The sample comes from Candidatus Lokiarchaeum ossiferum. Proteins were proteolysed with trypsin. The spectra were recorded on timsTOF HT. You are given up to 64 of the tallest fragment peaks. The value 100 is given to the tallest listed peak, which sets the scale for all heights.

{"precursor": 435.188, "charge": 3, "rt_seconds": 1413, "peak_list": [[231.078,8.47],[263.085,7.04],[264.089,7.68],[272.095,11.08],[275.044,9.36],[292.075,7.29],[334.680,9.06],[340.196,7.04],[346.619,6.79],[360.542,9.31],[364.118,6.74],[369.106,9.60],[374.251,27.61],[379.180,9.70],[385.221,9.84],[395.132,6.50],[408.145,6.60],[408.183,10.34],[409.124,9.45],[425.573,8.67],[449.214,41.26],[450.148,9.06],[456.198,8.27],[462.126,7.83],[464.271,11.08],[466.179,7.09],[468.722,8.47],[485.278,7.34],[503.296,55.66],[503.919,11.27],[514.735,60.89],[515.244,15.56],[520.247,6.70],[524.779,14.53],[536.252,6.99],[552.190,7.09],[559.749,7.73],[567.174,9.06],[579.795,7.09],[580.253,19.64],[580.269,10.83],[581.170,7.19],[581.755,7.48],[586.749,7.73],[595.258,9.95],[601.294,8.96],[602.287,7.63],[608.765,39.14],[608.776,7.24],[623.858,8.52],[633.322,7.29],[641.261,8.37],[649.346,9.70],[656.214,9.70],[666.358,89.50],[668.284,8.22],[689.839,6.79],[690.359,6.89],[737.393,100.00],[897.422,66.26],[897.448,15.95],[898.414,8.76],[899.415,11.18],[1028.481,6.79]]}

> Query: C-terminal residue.
Lysine, written K.

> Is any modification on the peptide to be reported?
Yes. Modification(s): carbamidomethylation on C5.

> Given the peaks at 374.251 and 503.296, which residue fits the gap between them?
The spacing of 129.045 matches glutamate (E), whose residue mass is 129.043.

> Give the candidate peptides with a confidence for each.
{"SGMMC(cam)AYEARK": "very strong"}

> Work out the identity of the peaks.
374.251: y3, 503.296: y4, 666.358: y5, 737.393: y6, 897.422: y7, 449.214: y7^2+, 1028.481: y8, 514.735: y8^2+, 580.253: y9^2+, 608.765: y10^2+, 567.174: b5, 485.278: y4-18, 520.247: YEAR internal

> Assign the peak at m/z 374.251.
The annotation at m/z 374.251 is y3, which stands for the last 3 residues (ARK), charge 1+.

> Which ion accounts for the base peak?
The ion observed at m/z 737.393 is y6. It represents the last 6 residues (AYEARK), charge 1+.

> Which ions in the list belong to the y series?
y3, y4, y5, y6, y7, y8, y9 and y10.

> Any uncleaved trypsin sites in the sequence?
Yes; the enzyme missed 1, after R10.